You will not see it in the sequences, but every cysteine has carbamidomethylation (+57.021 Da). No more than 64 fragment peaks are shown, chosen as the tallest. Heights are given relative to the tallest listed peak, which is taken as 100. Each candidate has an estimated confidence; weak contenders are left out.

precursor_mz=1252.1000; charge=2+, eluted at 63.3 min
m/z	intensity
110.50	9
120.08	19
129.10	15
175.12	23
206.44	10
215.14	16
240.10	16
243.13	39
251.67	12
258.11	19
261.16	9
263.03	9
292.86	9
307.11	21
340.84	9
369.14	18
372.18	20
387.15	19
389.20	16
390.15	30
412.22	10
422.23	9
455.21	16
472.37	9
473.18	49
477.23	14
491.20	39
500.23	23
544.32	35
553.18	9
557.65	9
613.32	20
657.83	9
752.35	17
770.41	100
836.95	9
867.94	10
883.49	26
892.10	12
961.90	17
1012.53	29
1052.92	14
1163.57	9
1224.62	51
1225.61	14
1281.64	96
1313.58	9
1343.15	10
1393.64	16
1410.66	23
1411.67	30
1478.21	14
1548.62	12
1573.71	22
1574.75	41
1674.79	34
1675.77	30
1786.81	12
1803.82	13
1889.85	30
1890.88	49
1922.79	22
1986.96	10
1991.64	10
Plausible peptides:
1. LEEQLSQ[Deamidated]TYEGPDELPEGAQLR (highly likely, 95%)
Chemical formula: C107H167N27O42
Matched intensity: 51%
Protein match: Protein KASH5 (KASH5, Q8N6L0)
Precursor neutral mass: 2502.185 Da
Peak annotations:
175.12: y1
215.14: a2
240.10: internal EQ-H2O
243.13: b2
258.11: internal EQ
369.14: internal EEQ-H2O
372.18: b3
387.15: internal EEQ
455.21: internal PDEL
500.23: b4
544.32: y5
613.32: b5
770.41: y7
883.49: y8
1012.53: y9
1224.62: y11
1281.64: y12
1393.64: y13-NH3
1674.79: y15
1786.81: y16-NH3
1803.82: y16
1890.88: y17
1986.96: y18-NH3

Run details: Taxon: Homo sapiens. Sample details: clinical group: histologically normal; time: adult; material: testis; extract: basic reversed-phase peptide fractionation; method: basic reversed-phase fractionation, LTQ Orbitrap Elite; fraction: 22. Protease for the digest: trypsin. For these spectra the fragmentation method was HCD.